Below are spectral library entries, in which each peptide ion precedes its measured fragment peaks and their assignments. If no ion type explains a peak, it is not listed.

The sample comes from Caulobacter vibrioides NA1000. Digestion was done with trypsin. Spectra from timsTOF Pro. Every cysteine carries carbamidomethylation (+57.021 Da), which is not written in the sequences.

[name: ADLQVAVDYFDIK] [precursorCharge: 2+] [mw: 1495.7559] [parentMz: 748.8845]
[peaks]
282.143 / 9 b3-H2O
299.173 / 10 internal QVA
357.175 / 34 internal DLQ
428.211 / 19 b4
456.247 / 10 internal DLQV
509.275 / 16 b5-H2O
522.288 / 11 y4
527.283 / 58 b5
590.303 / 20 y10-H2O++
598.324 / 25 b6
599.311 / 17 y10++
655.848 / 10 y11++
680.359 / 9 b7-NH3
697.381 / 14 b7
800.380 / 80 y6
899.444 / 90 y7
970.492 / 71 y8
1069.555 / 100 y9
1180.583 / 13 y10-NH3
END
Reliability: confident, 99%

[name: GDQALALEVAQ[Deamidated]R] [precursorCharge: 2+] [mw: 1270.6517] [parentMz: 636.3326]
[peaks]
284.090 / 6 b3-NH3
301.110 / 11 b3
358.169 / 8 y3-NH3
372.151 / 36 b4
457.240 / 6 y4-NH3
468.203 / 12 b5-NH3
474.268 / 26 y4
541.805 / 9 y10-NH3++
556.274 / 31 b6
603.313 / 48 y5
627.322 / 15 p-H2O++
669.352 / 8 b7
716.396 / 56 y6
787.434 / 100 y7
879.452 / 6 b9-H2O
900.513 / 34 y8
END
Reliability: fairly confident, 95%

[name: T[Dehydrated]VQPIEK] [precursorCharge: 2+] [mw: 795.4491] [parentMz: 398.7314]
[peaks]
258.144 / 36 y2-H2O
276.153 / 22 y2
294.145 / 16 b3-NH3
311.170 / 95 b3
339.203 / 11 internal QPI
340.186 / 21 internal PIE
357.208 / 6 y6++
389.241 / 16 y3
408.219 / 4 b4
468.280 / 14 y4-H2O
486.290 / 100 y4
493.310 / 24 a5
521.308 / 27 b5
596.343 / 22 y5-H2O
597.321 / 84 y5-NH3
614.357 / 12 y5
622.352 / 7 a6
650.348 / 10 b6
END
Reliability: fairly confident, 90%